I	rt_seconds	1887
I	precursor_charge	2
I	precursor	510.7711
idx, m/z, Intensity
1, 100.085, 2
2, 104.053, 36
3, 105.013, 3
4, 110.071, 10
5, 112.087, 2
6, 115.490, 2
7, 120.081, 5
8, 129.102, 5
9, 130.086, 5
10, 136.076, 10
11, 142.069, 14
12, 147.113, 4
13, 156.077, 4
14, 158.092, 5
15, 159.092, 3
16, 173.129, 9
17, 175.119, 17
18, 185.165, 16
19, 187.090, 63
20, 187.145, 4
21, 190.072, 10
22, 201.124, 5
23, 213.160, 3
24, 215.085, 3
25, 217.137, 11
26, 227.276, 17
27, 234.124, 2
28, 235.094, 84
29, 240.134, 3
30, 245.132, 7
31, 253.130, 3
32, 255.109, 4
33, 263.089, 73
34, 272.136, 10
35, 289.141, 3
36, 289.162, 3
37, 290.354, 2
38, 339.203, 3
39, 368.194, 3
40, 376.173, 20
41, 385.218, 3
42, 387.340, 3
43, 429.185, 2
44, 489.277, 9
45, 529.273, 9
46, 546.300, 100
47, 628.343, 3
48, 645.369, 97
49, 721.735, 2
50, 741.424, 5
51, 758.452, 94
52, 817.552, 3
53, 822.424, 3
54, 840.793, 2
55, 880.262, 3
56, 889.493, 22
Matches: {"MMLVGSINR": "very high"}
Elemental formula: C42H77N13O12S2; Calculated monoisotopic mass: 1019.5256 Da; Precursor error: +2.0 ppm; Explained intensity: 76%; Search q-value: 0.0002; Specificity: one end was not made by the enzyme; Order taken from the database: S6-I7
Marked peaks:
| m/z | ion |
|---|---|
| 104.053 | immonium M |
| 112.087 | immonium R-NH3 |
| 158.092 | y1-NH3 |
| 173.129 | internal SI-CO |
| 175.119 | y1 |
| 185.165 | internal LV-CO |
| 201.124 | internal SI |
| 213.160 | internal LV |
| 217.137 | internal ML-CO |
| 235.094 | a2 |
| 245.132 | internal ML |
| 263.089 | b2 |
| 272.136 | y2-NH3 |
| 289.162 | y2 |
| 376.173 | b3 |
| 385.218 | y3-NH3 |
| 489.277 | y4 |
| 529.273 | y5-NH3 |
| 546.300 | y5 |
| 628.343 | y6-NH3 |
| 645.369 | y6 |
| 741.424 | y7-NH3 |
| 758.452 | y7 |
| 889.493 | y8 |

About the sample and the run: The peptides come from proteins digested with trypsin. The data were collected using HCD fragmentation.